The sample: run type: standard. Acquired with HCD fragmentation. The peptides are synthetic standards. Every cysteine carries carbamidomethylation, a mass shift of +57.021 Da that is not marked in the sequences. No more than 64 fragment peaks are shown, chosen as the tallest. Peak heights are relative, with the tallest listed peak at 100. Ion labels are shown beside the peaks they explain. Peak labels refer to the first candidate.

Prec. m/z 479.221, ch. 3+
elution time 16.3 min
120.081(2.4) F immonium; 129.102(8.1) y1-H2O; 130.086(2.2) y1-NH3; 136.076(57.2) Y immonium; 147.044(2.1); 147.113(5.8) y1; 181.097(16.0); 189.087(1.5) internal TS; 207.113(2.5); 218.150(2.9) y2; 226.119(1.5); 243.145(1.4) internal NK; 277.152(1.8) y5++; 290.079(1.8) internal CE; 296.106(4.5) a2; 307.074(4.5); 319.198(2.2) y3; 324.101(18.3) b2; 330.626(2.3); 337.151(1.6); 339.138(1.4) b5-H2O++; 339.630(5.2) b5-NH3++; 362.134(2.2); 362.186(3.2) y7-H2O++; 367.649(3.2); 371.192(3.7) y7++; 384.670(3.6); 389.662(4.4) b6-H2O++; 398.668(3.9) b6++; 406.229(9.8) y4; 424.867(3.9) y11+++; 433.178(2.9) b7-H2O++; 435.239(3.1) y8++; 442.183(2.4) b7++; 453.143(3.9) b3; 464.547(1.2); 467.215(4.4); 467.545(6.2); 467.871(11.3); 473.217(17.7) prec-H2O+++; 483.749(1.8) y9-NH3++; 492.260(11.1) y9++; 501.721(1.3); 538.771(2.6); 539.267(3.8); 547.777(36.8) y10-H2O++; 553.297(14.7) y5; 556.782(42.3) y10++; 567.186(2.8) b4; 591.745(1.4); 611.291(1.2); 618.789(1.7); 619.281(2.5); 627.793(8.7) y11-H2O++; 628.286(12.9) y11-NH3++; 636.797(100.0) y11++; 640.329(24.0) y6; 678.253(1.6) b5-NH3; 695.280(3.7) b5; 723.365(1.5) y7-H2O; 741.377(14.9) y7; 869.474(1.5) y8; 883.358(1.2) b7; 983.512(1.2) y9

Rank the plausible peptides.
1) YCENKTSFSTAK, 99%